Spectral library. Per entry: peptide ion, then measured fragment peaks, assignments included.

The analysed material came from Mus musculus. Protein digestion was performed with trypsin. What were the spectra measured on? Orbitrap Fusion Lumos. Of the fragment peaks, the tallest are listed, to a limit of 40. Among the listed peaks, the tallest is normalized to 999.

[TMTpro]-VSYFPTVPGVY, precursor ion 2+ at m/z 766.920
{110.071, 29}
{120.080, 198} <imm F>
{136.075, 65} <imm Y>
{155.081, 973} <int PG>
{157.097, 45} <int GV>
{171.112, 42} <int PT-CO>
{173.071, 54}
{181.097, 167} <int PT-H2O>
{182.081, 135} <y1>
{199.107, 37} <int PT>
{226.155, 188}
{230.170, 80}
{254.149, 530} <int VPG>
{272.160, 37}
{280.165, 28}
{281.149, 145} <y2>
{305.214, 99} <whole tag>
{328.165, 31}
{338.170, 36} <y3>
{376.251, 29}
{376.287, 159} <a1>
{404.282, 405} <b1>
{435.223, 343} <y4>
{451.319, 66}
{473.304, 58} <b2-H2O>
{489.335, 38}
{491.314, 326} <b2>
{608.372, 31}
{626.382, 208} <a3>
{636.367, 191} <b3-H2O>
{654.377, 768} <b3>
{773.450, 335} <a4>
{801.445, 999} <b4>
{898.497, 37} <b5>
{955.519, 69}
{971.549, 53} <a6>
{981.534, 251} <b6-H2O>
{999.544, 171} <b6>
{1070.618, 44}
{1080.602, 45} <b7-H2O>
Assignment confidence: confident, 99%

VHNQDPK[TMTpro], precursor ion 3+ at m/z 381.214
{110.071, 832} <imm H>
{112.087, 46}
{116.070, 53}
{136.075, 142}
{148.874, 48}
{158.092, 67}
{166.061, 257}
{175.119, 252}
{207.642, 68}
{209.139, 126} <a2>
{220.108, 212}
{230.170, 144}
{235.082, 46}
{236.150, 50}
{237.134, 747} <b2>
{243.108, 49} <int NQ>
{244.616, 128}
{252.109, 166} <int HN>
{264.109, 55}
{265.083, 88}
{269.135, 50}
{280.104, 54}
{305.214, 473} <whole tag>
{323.224, 103}
{333.166, 70} <b3-H2O>
{334.149, 72} <b3-NH3>
{351.177, 336} <b3>
{362.156, 50}
{363.141, 56}
{368.204, 185}
{388.287, 171}
{391.136, 96}
{450.316, 51}
{451.319, 999} <y1>
{478.167, 52}
{479.236, 66} <b4>
{495.194, 124} <int HNQD>
{505.251, 65}
{548.372, 592} <y2>
{594.261, 79} <b5>
Assignment confidence: confident, 98%